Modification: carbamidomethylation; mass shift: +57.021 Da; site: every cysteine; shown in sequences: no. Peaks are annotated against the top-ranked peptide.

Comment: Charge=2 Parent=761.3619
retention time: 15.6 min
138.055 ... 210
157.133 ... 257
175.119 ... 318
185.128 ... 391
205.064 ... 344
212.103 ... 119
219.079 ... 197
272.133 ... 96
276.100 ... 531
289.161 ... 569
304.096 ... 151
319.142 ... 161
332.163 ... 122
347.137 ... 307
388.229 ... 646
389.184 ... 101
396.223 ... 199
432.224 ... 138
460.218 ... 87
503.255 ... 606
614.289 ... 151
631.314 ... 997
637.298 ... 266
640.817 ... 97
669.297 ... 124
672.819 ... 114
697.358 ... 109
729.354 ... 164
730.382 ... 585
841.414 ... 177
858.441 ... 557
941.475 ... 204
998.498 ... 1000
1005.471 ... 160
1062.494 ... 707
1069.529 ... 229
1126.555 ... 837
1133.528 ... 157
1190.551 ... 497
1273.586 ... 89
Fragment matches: y9-64 = 998.498, y5 = 631.314, y11-64 = 1126.555, y9 = 1062.494, y3 = 388.229, y4 = 503.255, y6 = 730.382, y2 = 289.161, y7 = 858.441, int(M[Oxidation]Q) = 276.100, y11 = 1190.551, b2 = 185.128, int(M[Oxidation]G) = 205.064, y1 = 175.119, int(AM[Oxidation]GA) = 347.137, y12-64^2 = 637.298, a2 = 157.133, y10-64 = 1069.529, y8-64 = 941.475, b5-64 = 396.223, int(AM[Oxidation]) = 219.079, y7-17 = 841.414, p-64^2 = 729.354, y8 = 1005.471, y10 = 1133.528, y5-17 = 614.289, a5 = 432.224, y12^2 = 669.297, b3 = 332.163, b4 = 389.184, y2-17 = 272.133, y12-64 = 1273.586, b5 = 460.218
Interpretation: IAM[Oxidation]GAGM[Oxidation]QVQDVNR, probability 0.99
Modified residues: oxidation on M3 and oxidation on M7; Chemical formula: C60H104N20O22S2; Calculated monoisotopic mass: 1520.7075 Da; Matched intensity: 92%; Backbone bonds with an ion: 12 of 13; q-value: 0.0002; Order not shown by the fragments: I1-A2

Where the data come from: Proteolysis: trypsin. The spectra come from Q Exactive, and fragmentation was by HCD.